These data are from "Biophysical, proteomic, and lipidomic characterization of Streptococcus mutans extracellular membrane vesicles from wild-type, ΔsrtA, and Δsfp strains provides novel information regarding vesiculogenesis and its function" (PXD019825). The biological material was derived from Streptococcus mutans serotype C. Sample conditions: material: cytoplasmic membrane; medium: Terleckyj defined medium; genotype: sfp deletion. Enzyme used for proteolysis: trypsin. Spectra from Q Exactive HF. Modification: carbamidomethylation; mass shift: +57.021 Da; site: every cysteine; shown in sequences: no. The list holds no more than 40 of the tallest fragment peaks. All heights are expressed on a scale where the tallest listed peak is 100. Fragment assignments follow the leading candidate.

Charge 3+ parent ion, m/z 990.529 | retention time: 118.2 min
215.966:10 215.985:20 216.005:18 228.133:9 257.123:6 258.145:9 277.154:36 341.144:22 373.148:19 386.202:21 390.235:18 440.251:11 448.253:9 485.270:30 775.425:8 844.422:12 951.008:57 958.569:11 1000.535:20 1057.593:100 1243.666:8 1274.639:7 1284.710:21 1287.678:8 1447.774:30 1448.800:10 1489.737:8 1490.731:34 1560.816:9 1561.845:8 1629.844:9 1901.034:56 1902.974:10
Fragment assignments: 228.13 is internal QV; 258.15 is b3; 277.15 is internal IY; 341.14 is internal PDQ; 373.15 is internal ADW; 386.20 is b4; 448.25 is y4; 485.27 is b5; 775.43 is y7; 951.01 is y17^2; 1000.54 is y18^2; 1057.59 is y10; 1284.71 is y12; 1447.77 is y13; 1901.03 is y17
What it could be:
- SGIQVIADWVPDQIYNLPGKEVVTATR, probability 0.90
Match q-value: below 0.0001
Protein: Glucosyltransferase-S (gtfD, P49331)
Protein positions: 953-979
Taxon: Streptococcus mutans
Neutral mass: 2968.565 Da
Order not fixed by the main ion series: S1-I3, I6-W9, P11-I14, N16-L17, P18-K20, E21-V23, T24-R27